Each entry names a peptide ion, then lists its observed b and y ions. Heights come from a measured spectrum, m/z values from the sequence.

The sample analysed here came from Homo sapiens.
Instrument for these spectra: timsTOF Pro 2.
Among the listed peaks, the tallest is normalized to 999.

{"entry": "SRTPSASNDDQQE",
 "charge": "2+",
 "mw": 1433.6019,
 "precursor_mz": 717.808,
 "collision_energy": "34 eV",
 "data": [[600.310, 954, "b6"], [687.342, 586, "b7"], [748.274, 819, "y6"], [916.412, 999, "b9"], [1031.439, 699, "b10"]]}

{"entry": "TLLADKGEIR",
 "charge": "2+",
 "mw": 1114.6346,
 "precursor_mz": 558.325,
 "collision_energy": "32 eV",
 "data": [[288.203, 999, "y2"], [328.223, 620, "b3"], [474.267, 594, "y4"], [602.362, 797, "y5"], [699.404, 692, "b7"], [717.389, 659, "y6"], [788.426, 836, "y7"], [828.446, 575, "b8"], [901.510, 875, "y8"], [941.530, 307, "b9"]]}

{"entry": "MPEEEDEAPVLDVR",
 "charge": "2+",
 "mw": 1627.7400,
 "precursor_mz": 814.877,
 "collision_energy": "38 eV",
 "data": [[358.143, 856, "b3"], [487.186, 999, "b4"], [698.420, 834, "y6"], [898.499, 457, "y8"], [1013.526, 292, "y9"], [1127.456, 319, "b10"], [1400.654, 266, "y12"]]}

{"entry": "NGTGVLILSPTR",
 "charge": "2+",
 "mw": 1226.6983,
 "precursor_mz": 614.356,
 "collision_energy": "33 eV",
 "data": [[273.119, 463, "b3"], [373.219, 572, "y3"], [429.209, 28, "b5"], [460.251, 483, "y4"], [542.293, 388, "b6"], [573.336, 452, "y5"], [655.377, 31, "b7"], [686.420, 405, "y6"], [768.461, 282, "b8"], [799.504, 999, "y7"], [898.572, 206, "y8"], [955.594, 349, "y9"], [1056.641, 100, "y10"], [1113.663, 237, "y11"]]}

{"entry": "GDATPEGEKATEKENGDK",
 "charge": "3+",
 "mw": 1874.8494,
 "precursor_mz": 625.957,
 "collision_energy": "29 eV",
 "data": [[345.140, 999, "b4"], [496.238, 639, "y9^2"], [560.286, 518, "y10^2"], [717.839, 311, "y13^2"], [757.300, 128, "b8"], [766.365, 755, "y14^2"], [1248.607, 639, "y11"]]}

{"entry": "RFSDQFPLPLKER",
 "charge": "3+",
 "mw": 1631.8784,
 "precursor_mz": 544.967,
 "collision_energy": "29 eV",
 "data": [[391.185, 193, "b6^2"], [432.257, 491, "y3"], [506.236, 552, "b4"], [545.341, 408, "y4"], [634.294, 648, "b5"], [642.393, 999, "y5"], [755.477, 263, "y6"], [781.363, 626, "b6"], [852.530, 798, "y7"], [878.416, 298, "b7"], [991.500, 390, "b8"]]}

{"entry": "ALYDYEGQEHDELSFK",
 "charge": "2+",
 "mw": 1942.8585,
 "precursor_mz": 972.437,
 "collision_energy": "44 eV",
 "data": [[294.181, 999, "y2"], [381.213, 340, "y3"], [463.219, 666, "b4"], [494.297, 866, "y4"], [626.282, 573, "b5"], [738.367, 653, "y6"], [755.325, 746, "b6"], [875.426, 746, "y7"], [940.405, 546, "b8"], [1189.548, 519, "y10"], [1321.533, 360, "b11"], [1481.654, 453, "y12"]]}

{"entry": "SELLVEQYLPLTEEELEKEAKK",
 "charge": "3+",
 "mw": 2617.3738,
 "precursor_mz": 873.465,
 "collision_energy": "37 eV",
 "data": [[330.166, 652, "b3"], [443.250, 939, "b4"], [542.318, 724, "b5"], [671.361, 539, "b6"], [772.414, 520, "y13^2"], [799.420, 544, "b7"], [828.956, 838, "y14^2"], [910.488, 664, "y15^2"], [962.483, 849, "b8"], [974.517, 539, "y16^2"], [1039.039, 969, "y17^2"], [1075.567, 443, "b9"], [1088.573, 520, "y18^2"], [1145.115, 78, "y19^2"], [1201.657, 999, "y20^2"]]}

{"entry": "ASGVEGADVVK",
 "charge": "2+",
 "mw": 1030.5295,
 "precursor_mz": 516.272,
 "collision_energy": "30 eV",
 "data": [[315.166, 322, "b4"], [444.209, 242, "b5"], [460.277, 183, "y4"], [531.314, 449, "y5"], [572.267, 242, "b7"], [588.335, 851, "y6"], [717.378, 999, "y7"], [816.446, 311, "y8"], [873.468, 601, "y9"], [960.500, 357, "y10"]]}

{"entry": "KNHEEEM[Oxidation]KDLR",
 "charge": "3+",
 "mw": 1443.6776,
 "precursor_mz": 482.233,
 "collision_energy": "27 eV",
 "data": [[288.203, 328, "y2"], [339.684, 999, "y5^2"], [403.230, 555, "y3"], [457.687, 739, "b7^2"], [579.248, 348, "b9^2"], [601.777, 622, "y9^2"], [658.799, 922, "y10^2"], [767.332, 526, "b6"], [914.367, 574, "b7"]]}

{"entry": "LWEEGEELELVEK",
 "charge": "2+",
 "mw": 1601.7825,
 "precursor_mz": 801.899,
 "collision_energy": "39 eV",
 "data": [[429.213, 964, "b3"], [488.308, 839, "y4"], [558.256, 999, "b4"], [617.350, 333, "y5"], [730.435, 451, "y6"], [744.320, 590, "b6"], [859.477, 666, "y7"], [873.362, 562, "b7"], [988.520, 645, "y8"], [1045.541, 736, "y9"], [1115.489, 146, "b9"], [1174.584, 812, "y10"], [1303.626, 728, "y11"], [1327.642, 430, "b11"]]}

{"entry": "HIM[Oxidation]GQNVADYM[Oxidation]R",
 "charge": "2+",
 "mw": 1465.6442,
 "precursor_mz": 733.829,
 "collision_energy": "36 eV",
 "data": [[251.150, 391, "b2"], [398.186, 860, "b3"], [485.218, 572, "y3"], [671.282, 488, "y5"], [697.309, 271, "b6"], [796.377, 138, "b7"], [982.441, 457, "b9"], [1069.473, 999, "y9"], [1216.509, 433, "y10"]]}

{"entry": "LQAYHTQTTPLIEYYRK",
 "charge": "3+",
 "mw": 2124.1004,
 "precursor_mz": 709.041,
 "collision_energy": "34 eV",
 "data": [[242.150, 409, "b2"], [313.187, 347, "b3"], [379.695, 766, "y5^2"], [436.237, 911, "y6^2"], [466.277, 626, "y3"], [472.235, 579, "b8^2"], [522.759, 632, "b9^2"], [541.306, 678, "y8^2"], [591.830, 673, "y9^2"], [613.309, 336, "b5"], [627.828, 699, "b11^2"], [629.341, 652, "y4"], [684.370, 678, "b12^2"], [756.906, 849, "y12^2"], [758.383, 999, "y5"], [842.416, 632, "b7"], [871.467, 352, "y6"], [906.968, 802, "y14^2"], [942.486, 771, "y15^2"], [943.463, 694, "b8"], [984.551, 124, "y7"], [990.005, 668, "b16^2"], [1006.515, 404, "y16^2"], [1044.511, 719, "b9"], [1081.604, 864, "y8"], [1254.648, 745, "b11"], [1283.699, 616, "y10"], [1367.732, 321, "b12"]]}